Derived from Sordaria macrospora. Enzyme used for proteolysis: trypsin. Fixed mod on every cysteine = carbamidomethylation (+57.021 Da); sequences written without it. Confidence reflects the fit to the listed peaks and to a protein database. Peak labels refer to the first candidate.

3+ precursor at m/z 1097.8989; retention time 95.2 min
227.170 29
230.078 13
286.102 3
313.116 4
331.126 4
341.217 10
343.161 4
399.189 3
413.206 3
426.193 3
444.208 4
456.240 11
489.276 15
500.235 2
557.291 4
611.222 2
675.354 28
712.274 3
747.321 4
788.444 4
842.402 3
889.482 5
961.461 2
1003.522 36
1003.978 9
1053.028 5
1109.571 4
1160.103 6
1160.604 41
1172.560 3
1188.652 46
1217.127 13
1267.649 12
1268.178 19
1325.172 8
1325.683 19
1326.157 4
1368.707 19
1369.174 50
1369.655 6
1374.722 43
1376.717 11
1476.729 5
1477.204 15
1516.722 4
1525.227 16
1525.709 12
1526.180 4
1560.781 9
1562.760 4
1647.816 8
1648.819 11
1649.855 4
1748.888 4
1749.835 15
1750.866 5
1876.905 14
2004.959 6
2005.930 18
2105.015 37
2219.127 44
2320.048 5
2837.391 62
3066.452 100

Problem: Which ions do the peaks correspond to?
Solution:
489.276  y4
675.354  y5 +W
788.444  y6 +I
889.482  y7 +T
1003.522  y8 +N
1188.652  y10 +GK
1374.722  y11 +W
1560.781  y12 +W
1647.816  y13 +S
1748.888  y14 +T
2105.015  y17 +VEQ
1053.028  y17^2
1109.571  y18^2 +L
1160.103  y19^2 +T
341.217  b3 +LIN
456.240  b4 +D
557.291  b5 +T
842.402  b8-18
313.116  internal NDT-18
331.126  internal NDT
343.161  internal IND
444.208  internal INDT
1648.819  y13 M+1

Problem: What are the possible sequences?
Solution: LINDTSDTLTLVEQTSWWGKNTIWSQVR [very strong, 99%]